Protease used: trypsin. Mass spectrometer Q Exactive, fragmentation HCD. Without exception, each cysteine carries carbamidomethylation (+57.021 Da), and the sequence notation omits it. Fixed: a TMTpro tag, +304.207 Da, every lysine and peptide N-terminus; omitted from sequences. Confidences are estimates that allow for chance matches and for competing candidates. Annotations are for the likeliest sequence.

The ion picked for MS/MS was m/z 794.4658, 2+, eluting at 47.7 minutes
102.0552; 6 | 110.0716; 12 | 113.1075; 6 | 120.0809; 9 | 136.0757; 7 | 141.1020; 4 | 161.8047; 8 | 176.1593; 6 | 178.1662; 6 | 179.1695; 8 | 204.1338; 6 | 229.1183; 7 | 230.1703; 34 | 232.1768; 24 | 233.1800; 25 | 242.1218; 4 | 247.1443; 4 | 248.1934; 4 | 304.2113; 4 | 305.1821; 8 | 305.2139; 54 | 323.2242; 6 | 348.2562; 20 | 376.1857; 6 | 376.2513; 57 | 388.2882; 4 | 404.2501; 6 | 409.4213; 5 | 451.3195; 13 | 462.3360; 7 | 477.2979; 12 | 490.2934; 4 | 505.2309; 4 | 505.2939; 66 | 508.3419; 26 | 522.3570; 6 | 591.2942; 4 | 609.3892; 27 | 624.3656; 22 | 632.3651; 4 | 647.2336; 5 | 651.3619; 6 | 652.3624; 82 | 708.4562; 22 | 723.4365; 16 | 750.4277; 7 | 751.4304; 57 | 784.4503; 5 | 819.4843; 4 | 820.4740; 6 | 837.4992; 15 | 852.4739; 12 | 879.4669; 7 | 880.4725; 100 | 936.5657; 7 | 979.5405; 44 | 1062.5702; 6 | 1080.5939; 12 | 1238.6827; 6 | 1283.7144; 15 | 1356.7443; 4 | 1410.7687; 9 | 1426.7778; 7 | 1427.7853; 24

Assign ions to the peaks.
y1 (451.3195); y2 (522.3570); y3 (609.3892); y5 (837.4992); y6 (936.5657); b1 (376.2513); b3 (652.3624); b4 (751.4304); b6 (979.5405); y5-H2O (819.4843); y5-NH3 (820.4740); a1 (348.2562); a3 (624.3656); a4 (723.4365); int FEV (376.1857); immonium E (102.0552); immonium F (120.0809); cleaved tag (305.2139)

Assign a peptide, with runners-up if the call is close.
AFEVLDSAK (confidence 0.95)

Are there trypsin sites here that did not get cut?
Zero missed sites.

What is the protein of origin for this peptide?
Dynein regulatory complex protein 8 (EFCAB2, Q5VUJ9), residues 236 to 244.

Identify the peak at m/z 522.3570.
m/z 522.3570 represents y2, namely the last 2 residues (AK), charge 1+.